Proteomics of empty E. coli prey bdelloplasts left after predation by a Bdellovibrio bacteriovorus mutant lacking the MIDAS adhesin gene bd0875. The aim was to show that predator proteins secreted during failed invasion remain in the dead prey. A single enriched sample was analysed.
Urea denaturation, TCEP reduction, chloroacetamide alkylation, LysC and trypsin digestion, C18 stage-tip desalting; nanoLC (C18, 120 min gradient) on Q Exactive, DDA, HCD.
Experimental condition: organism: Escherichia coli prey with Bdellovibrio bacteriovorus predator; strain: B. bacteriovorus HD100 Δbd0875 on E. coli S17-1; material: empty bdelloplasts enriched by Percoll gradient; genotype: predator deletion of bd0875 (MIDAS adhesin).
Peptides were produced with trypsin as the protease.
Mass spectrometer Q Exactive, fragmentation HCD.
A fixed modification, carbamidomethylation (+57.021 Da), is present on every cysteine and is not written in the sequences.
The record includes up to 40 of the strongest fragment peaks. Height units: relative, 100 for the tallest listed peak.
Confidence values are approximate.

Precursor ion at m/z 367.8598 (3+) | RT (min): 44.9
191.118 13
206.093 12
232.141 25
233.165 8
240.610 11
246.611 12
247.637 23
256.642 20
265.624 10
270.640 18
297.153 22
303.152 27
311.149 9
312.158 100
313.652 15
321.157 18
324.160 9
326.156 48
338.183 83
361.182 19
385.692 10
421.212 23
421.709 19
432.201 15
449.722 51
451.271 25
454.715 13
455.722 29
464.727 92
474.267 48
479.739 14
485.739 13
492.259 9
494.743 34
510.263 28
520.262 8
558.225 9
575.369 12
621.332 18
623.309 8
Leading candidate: LSALVEIYR + a calcium ion in place of two protons (+37.947 Da) (site open) [very low, 30%] or another sequence or form [moderate, 70%]
Peak annotations: 321.157 y2-NH3+; 338.183 y2+; 451.271 y3+; 485.739 y8-H2O++; 494.743 y8++